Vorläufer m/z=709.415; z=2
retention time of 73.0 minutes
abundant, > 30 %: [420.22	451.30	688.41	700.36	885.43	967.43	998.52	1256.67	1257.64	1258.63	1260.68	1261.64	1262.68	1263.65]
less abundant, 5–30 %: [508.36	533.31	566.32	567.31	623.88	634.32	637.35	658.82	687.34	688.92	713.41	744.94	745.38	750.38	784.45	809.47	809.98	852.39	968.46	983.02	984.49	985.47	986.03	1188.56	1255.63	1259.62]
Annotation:
m/z 967.43: b6
m/z 451.30: y1
m/z 998.52: y6
m/z 420.22: b1
m/z 700.36: precursor-H2O^2+
m/z 885.43: y5
m/z 784.45: y4
m/z 634.32: b3
m/z 968.46: b6 isotope
m/z 566.32: y2
m/z 687.34: b4-H2O
m/z 852.39: b5
m/z 533.31: b2
m/z 713.41: y3
Proposed sequence: [+304.2071]-DLTAFDK[+304.2071], probability 99%
Mods: a TMTpro tag on the N-terminus and a TMTpro tag on K7; Elemental formula: C52[13C]14H106N10[15N]4O19; Monoisotopic mass: 1416.8110 Da; Explained intensity: 45%; Cleavages seen: 6 of 6; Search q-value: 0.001

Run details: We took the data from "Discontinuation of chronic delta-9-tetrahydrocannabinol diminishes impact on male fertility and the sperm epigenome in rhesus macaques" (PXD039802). This sample is of Macaca mulatta origin. The sample: run type: fraction series; material: seminal fluid; mixed conditions: pre-THC, moderate THC, heavy THC and post-discontinuation samples plus pooled reference. Proteins were subjected to digestion with trypsin. Instrument: Orbitrap Fusion. Expect fragment mass errors of up to 0.5 m/z.